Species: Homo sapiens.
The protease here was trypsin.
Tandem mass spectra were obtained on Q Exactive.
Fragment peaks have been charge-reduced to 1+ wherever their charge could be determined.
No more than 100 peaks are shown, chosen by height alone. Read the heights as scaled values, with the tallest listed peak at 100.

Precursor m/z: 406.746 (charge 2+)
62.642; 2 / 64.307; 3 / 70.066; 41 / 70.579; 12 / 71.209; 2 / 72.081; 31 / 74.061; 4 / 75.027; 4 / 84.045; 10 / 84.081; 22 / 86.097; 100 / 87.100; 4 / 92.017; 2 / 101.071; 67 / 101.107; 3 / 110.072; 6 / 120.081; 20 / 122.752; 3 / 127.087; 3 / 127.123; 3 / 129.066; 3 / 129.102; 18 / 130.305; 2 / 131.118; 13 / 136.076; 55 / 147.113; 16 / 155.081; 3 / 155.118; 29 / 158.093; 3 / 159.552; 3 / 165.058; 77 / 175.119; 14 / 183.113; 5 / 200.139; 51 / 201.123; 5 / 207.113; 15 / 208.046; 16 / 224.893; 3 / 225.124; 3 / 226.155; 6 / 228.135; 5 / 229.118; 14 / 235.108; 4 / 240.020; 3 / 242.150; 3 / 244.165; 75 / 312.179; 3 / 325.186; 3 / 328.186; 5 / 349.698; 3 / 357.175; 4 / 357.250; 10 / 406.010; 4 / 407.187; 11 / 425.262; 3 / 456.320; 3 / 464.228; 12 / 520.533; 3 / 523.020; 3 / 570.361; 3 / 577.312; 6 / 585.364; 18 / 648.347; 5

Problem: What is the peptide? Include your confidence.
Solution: [Carbamidomethyl]-AVEVLPK 90%

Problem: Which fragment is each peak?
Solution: immonium L/I = 86.10, y2 = 244.17, a1 = 101.07, a2 = 200.14, immonium P = 70.07, immonium V = 72.08, immonium K-17 = 84.08, y5 = 585.36, y1-18 = 129.10, y1 = 147.11, VE internal = 229.12, y3 = 357.25, immonium E-18 = 84.05, y2-18 = 226.16, VEV internal = 328.19, b2 = 228.14, VE-28 internal = 201.12, b3 = 357.18, immonium L/I M+1 = 87.10, y4 = 456.32, b1 = 129.07, immonium K = 101.11

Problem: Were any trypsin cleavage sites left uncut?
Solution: There are none.

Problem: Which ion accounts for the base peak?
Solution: It is immonium L/I at m/z 86.097: the immonium ion of leucine or isoleucine.

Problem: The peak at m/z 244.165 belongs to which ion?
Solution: m/z 244.165 = y2; the last 2 residues (PK), charge 1+.